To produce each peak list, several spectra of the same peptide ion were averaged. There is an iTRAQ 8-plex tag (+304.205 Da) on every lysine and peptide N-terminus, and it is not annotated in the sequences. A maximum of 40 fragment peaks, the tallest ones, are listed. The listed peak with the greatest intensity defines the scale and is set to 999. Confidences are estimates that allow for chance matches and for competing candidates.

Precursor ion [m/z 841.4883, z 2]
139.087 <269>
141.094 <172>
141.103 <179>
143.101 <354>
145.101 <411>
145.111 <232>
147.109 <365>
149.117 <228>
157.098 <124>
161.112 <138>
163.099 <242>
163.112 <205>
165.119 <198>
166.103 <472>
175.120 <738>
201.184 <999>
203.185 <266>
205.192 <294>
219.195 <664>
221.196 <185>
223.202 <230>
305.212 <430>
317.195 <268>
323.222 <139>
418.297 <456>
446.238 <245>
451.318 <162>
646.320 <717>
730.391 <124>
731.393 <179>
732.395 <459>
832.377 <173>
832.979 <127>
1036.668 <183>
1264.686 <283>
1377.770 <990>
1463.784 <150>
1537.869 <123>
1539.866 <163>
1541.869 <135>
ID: IKADAEEAAR 99%
Modifications: only the fixed ones; Formula: C58[13C]14H124N20[15N]2O23; Calculated mass: 1680.9620 Da; Protein match: Glycine--tRNA ligase beta subunit (glyS, P00961); Taxon: Escherichia coli; Residues whose order the peaks leave open: A3-D4, A5-E6
Assigned peaks:
- y(1), 175.120
- whole tag, 305.212
- y(3), 317.195
- b(1), 418.297
- y(4), 446.238
- y(6), 646.320
- y(8), 832.377
- precursor-NH3^2, 832.979
- b(4), 1036.668
- y(9), 1264.686

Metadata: Species: Escherichia coli. The method of fragmentation was HCD.